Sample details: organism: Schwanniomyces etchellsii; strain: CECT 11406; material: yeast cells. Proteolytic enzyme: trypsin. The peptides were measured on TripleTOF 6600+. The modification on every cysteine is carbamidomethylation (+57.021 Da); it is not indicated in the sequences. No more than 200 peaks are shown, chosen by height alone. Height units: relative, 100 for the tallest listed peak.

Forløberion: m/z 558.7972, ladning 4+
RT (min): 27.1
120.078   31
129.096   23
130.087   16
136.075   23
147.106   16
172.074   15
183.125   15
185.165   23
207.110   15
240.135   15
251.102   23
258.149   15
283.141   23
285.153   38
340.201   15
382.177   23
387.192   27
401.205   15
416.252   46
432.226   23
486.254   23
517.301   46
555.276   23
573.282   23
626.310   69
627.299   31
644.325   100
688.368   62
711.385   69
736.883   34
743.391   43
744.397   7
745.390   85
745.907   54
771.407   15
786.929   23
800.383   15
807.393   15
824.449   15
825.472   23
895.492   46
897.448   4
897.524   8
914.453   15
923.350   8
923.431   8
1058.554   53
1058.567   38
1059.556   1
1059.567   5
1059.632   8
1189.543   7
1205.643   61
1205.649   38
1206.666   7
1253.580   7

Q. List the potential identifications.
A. EKSDLAVNGLFYAIGHTPATK (very high)

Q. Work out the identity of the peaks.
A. 120.078 [Imm-F], 130.087 [y1-NH3], 136.075 [Imm-Y], 240.135 [b2-H2O], 258.149 [b2], 285.153 [int AVN], 382.177 [int FYA], 416.252 [y4], 432.226 [int NGLF], 517.301 [y5], 555.276 [b5-H2O], 573.282 [b5], 626.310 [b6-H2O], 627.299 [b6-NH3], 644.325 [b6], 688.368 [y13++], 711.385 [y7], 736.883 [y14-NH3++], 743.391 [b7], 744.397 [b7 iso1], 745.390 [y14++], 824.449 [y8], 895.492 [y9], 897.448 [b9-NH3], 914.453 [b9], 1058.567 [y10], 1059.567 [y10 iso1], 1205.643 [y11]

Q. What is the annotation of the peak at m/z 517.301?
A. mz=517.301; ion=y5; description=the last 5 residues (TPATK), charge 1+

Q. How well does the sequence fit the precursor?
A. Since the calculated m/z is 558.7969, the error works out to +0.5 ppm.

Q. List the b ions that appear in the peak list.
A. b2, b5, b6, b7 and b9.

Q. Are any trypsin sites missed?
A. 1, namely after K2.